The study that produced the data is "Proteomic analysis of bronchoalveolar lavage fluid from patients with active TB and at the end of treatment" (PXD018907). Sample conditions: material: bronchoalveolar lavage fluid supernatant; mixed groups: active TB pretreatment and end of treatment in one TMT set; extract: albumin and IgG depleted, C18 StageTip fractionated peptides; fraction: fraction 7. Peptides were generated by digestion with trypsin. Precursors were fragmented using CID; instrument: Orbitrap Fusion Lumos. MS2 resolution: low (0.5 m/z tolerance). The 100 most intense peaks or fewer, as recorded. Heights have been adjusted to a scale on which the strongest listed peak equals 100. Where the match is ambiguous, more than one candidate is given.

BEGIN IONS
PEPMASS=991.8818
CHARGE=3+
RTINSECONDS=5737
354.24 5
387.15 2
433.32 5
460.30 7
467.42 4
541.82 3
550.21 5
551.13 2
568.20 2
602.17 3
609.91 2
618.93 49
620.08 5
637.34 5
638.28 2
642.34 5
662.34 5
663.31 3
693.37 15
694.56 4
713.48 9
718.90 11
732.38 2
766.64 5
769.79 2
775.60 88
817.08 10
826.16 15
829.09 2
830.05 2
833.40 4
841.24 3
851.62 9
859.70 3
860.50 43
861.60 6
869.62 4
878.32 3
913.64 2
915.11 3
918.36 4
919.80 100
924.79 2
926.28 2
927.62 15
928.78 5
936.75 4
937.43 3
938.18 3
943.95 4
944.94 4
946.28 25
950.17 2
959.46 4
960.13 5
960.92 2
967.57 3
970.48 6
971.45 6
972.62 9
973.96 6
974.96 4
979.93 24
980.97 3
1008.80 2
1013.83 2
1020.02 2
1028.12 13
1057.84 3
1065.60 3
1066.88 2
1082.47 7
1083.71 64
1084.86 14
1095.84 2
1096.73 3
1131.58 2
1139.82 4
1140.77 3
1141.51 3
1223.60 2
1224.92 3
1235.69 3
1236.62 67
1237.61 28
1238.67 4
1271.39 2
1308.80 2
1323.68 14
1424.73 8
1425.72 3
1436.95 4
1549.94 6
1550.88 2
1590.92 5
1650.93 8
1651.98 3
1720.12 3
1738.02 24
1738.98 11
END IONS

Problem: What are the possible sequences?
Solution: (+229.16)-SVLLAQELPQQLTSPGYPEPYGK(+229.16)
Confidence: very high

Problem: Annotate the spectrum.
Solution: y2 = 433.32, y4 = 693.37, y6^2 = 460.30, y9 = 1236.62, y9^2 = 618.93, y10 = 1323.68, y10^2 = 662.34, y11 = 1424.73, y13^2 = 833.40, y15^2 = 946.28, b4 = 642.34, b5 = 713.48, b7 = 970.48, b8 = 1083.71, b10 = 1308.80, b11 = 1436.95, b11^2 = 718.90, b12 = 1549.94, b12^2 = 775.60, b13 = 1650.93, b13^2 = 826.16, b14 = 1738.02, b14^2 = 869.62, b17^2 = 1028.12, b13-18^2 = 817.08, b14-18^2 = 860.50, y4 13C = 694.56, b8 13C = 1084.86, y9 13C = 1237.61, y11 13C = 1425.72, b12 13C = 1550.88, b13 13C = 1651.98, b14 13C = 1738.98

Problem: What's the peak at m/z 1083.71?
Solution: mz=1083.71; ion=b8; description=the first 8 residues (SVLLAQEL), charge 1+

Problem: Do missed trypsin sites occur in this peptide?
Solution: It has none.

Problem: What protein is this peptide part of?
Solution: Complement C1r subcomponent-like protein (C1RL, Q9NZP8), residues 41 to 63.